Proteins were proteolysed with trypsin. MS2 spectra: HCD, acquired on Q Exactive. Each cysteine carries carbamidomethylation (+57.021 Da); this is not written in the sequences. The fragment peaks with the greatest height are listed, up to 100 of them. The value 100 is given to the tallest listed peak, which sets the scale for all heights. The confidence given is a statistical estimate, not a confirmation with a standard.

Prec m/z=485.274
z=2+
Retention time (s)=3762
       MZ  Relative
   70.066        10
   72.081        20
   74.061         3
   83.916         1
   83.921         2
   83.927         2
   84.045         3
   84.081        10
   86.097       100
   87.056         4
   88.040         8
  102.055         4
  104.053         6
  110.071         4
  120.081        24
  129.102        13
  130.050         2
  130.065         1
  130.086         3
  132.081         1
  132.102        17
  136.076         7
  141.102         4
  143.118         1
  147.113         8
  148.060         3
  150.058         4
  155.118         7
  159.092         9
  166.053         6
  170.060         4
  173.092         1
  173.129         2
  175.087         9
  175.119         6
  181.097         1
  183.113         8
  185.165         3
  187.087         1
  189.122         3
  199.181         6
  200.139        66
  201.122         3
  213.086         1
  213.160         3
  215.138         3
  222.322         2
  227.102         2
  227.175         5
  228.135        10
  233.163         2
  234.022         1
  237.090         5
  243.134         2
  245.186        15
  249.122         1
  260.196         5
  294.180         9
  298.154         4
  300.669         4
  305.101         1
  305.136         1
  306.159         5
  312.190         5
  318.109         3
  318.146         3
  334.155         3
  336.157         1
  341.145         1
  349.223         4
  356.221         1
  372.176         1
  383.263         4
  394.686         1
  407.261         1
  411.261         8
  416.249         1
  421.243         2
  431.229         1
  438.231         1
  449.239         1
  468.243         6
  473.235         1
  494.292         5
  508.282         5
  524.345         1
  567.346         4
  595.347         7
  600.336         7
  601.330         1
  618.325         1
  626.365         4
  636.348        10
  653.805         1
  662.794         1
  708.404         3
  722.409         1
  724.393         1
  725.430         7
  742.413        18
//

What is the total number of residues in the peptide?
8 residues in total.

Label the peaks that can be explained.
m/z 147.11: y1+ +K
m/z 294.18: y2+ +F
m/z 407.26: y3+ +L
m/z 494.29: y4+ +S
m/z 595.35: y5+ +T
m/z 742.41: y6+ +F
m/z 228.14: b2+ +NI
m/z 129.10: y1-H2O+
m/z 130.09: y1-NH3+
m/z 724.39: y6-H2O+
m/z 87.06: a1+
m/z 200.14: a2+
m/z 173.13: internal-SL-CO
m/z 183.11: internal-SL-H2O
m/z 201.12: internal-SL
m/z 249.12: internal-FT
m/z 318.15: internal-FTS-H2O
m/z 336.16: internal-FTS
m/z 449.24: internal-IFTS
m/z 74.06: imm(T)
m/z 84.08: imm(K-NH3)
m/z 86.10: imm(L/I)
m/z 120.08: imm(F)

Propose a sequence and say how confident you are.
  NIFTSLFK | 0.99

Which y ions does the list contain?
y1, y2, y3, y4, y5 and y6.

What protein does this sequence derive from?
non-specific serine/threonine protein kinase (PSYICH_LOCUS15019, A0A9P0DEY9), residues 299 to 306.

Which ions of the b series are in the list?
b2.

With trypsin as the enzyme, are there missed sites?
No site was missed.